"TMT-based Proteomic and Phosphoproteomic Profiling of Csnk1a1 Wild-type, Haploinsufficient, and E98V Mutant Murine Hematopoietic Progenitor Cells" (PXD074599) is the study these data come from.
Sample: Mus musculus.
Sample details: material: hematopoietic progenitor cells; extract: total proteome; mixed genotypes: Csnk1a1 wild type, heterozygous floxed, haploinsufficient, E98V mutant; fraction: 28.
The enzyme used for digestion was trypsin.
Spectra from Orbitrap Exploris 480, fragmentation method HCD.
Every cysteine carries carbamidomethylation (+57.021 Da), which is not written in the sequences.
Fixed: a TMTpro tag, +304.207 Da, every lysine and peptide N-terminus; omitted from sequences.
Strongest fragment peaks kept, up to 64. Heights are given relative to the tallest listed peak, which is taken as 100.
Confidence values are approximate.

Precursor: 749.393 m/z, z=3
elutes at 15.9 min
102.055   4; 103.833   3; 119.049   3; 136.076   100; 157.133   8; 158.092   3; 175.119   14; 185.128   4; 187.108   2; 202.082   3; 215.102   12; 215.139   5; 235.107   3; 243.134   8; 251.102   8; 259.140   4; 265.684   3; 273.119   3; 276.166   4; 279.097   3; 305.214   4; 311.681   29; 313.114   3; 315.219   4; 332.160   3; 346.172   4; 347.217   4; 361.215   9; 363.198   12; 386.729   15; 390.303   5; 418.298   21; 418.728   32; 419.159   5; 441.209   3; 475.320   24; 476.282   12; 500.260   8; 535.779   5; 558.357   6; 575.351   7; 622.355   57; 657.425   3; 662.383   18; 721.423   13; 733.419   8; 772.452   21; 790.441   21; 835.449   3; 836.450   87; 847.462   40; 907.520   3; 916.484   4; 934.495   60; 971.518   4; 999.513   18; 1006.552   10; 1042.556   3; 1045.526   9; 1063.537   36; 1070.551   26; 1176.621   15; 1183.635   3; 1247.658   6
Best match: IGM(+15.99)VDYALESGGASVISTR, confident
PTMs: oxidation on M3
Molecular formula: C90[13C]7H161N23[15N]2O33S
Calculated monoisotopic mass: 2245.1585 Da
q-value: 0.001
Observed mass: 2245.157 Da
Peaks accounted for: 102.055 [imm. E], 136.076 [imm. Y], 157.133 [int(AL-CO)], 158.092 [y1-NH3], 175.119 [y1], 185.128 [int(AL)], 187.108 [int(SV)], 202.082 [int(SGG)], 215.102 [int(VD)], 215.139 [int(LE-CO)], 235.107 [int(YA)], 243.134 [int(LE)], 251.102 [int(DY-CO)], 259.140 [y2-NH3], 273.119 [int(SGGA)], 276.166 [y2], 279.097 [int(DY)], 305.214 [cleaved tag], 346.172 [y3-NH3], 363.198 [y3], 390.303 [a1], 418.298 [b1], 419.159 [int(GM(+15.99)VD)], 475.320 [b2], 476.282 [y4], 558.357 [b3-CH4SO], 575.351 [y5], 622.355 [b3], 657.425 [b4-CH4SO], 662.383 [y6], 721.423 [b4], 733.419 [y7], 772.452 [b5-CH4SO], 790.441 [y8], 836.450 [b5], 847.462 [y9], 916.484 [y10-H2O], 934.495 [y10], 971.518 [a6], 999.513 [b6], 1006.552 [b7-CH4SO], 1042.556 [a7], 1045.526 [y11-H2O], 1063.537 [y11], 1070.551 [b7], 1176.621 [y12], 1183.635 [b8], 1247.658 [y13]